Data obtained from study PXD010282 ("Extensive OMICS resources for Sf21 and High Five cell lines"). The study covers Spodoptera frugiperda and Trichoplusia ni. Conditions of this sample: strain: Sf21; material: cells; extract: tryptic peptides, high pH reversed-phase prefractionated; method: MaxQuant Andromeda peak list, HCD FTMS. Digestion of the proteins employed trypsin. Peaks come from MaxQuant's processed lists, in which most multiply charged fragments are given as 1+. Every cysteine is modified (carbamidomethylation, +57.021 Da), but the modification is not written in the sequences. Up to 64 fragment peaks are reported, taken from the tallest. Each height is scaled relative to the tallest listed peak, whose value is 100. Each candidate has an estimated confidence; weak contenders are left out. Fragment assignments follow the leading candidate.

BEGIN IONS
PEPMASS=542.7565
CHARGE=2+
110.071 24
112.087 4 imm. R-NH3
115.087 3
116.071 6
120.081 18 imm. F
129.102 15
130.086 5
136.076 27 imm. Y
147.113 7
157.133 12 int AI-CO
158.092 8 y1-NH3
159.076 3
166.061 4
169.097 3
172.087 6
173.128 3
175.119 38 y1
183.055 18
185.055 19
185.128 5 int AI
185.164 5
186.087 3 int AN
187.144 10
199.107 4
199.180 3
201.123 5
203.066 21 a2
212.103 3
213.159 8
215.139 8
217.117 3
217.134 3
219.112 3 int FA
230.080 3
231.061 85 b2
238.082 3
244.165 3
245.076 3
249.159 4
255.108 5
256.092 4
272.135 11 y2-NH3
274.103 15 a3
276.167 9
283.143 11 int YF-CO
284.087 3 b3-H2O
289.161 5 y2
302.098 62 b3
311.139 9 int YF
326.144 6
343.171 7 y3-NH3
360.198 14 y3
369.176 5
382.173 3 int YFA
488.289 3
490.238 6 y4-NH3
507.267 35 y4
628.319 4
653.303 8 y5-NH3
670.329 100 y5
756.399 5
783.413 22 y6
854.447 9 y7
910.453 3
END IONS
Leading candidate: DDAIYFANR (high, 99%)
Modified residues: none | Elemental formula: C48H69N13O16 | Precursor mass error: -0.1 ppm | Intensity explained: 71% | Measured neutral mass: 1083.498 Da | Order not fixed by the main ion series: none